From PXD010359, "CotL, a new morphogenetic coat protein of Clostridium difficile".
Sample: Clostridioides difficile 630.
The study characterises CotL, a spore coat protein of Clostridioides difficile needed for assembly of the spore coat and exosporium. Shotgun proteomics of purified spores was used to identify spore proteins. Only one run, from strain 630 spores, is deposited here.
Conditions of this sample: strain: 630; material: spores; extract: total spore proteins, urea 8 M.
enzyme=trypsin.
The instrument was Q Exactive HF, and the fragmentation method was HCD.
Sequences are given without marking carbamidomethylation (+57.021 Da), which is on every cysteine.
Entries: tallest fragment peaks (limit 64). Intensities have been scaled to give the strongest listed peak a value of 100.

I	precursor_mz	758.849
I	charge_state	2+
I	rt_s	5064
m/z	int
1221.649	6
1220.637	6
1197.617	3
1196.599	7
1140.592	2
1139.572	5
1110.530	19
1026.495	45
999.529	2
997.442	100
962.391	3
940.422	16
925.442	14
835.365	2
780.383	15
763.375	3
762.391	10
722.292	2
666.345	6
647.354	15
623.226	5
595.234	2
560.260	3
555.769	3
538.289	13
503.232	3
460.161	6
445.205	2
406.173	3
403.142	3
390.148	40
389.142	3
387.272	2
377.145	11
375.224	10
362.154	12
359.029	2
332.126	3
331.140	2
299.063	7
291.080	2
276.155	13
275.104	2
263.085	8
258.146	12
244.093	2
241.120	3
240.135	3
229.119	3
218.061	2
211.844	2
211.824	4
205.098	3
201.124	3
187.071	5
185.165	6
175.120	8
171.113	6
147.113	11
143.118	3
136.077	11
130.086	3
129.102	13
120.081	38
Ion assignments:
147.11 y1 +K
276.16 y2 +E
375.22 y3 +V
538.29 y4 +Y
666.35 y5 +Q
780.38 y6 +N
940.42 y7 +C
997.44 y8 +G
1110.53 y9 +I
555.77 y9²⁺
129.10 y1-H2O
130.09 y1-NH3
258.15 y2-H2O
962.39 b8-NH3
143.12 internal IG-CO
171.11 internal IG
201.12 internal VE-CO
218.06 internal GC
229.12 internal VE
403.14 internal CNQ
406.17 internal NQY
460.16 internal GCNQ
120.08 imm. F
136.08 imm. Y
Match: CFVIGCNQYVEK
Probability correct: 99%
PTMs: only the fixed ones
Elemental formula: C66H101N17O20S2
Backbone bonds with an ion: 9 of 11
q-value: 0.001
Order not fixed by the main ion series: C1-V3